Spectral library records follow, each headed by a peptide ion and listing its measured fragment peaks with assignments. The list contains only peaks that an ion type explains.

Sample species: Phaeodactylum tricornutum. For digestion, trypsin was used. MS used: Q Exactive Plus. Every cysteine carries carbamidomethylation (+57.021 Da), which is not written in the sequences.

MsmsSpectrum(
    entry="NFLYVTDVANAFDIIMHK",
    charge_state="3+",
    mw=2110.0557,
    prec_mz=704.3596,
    peak_list={147.112: (7, "y1"), 186.087: (6, "int. AN"), 201.123: (9, "int. VT"), 217.080: (6, "int. TD"), 234.123: (100, "a2"), 235.145: (26, "int. YV-CO"), 245.091: (4, "b2-NH3"), 249.159: (19, "int. LY-CO"), 262.118: (44, "b2"), 263.141: (13, "int. YV"), 266.161: (12, "y2-H2O"), 269.105: (12, "int. MH"), 277.154: (24, "int. LY"), 284.172: (24, "y2"), 357.190: (9, "b3-H2O"), 358.173: (8, "b3-NH3"), 375.202: (45, "b3"), 387.185: (5, "int. TDVA"), 415.212: (24, "y3"), 479.211: (10, "int. YVTD"), 528.298: (18, "y4"), 641.380: (12, "y5"), 756.409: (12, "y6"), 903.472: (22, "y7"), 974.508: (16, "y8"), 1088.554: (22, "y9"), 1142.565: (5, "y10-NH3"), 1159.595: (33, "y10"), 1258.656: (7, "y11"), 1373.683: (9, "y12"), 1474.737: (15, "y13")}
)
How sure: very high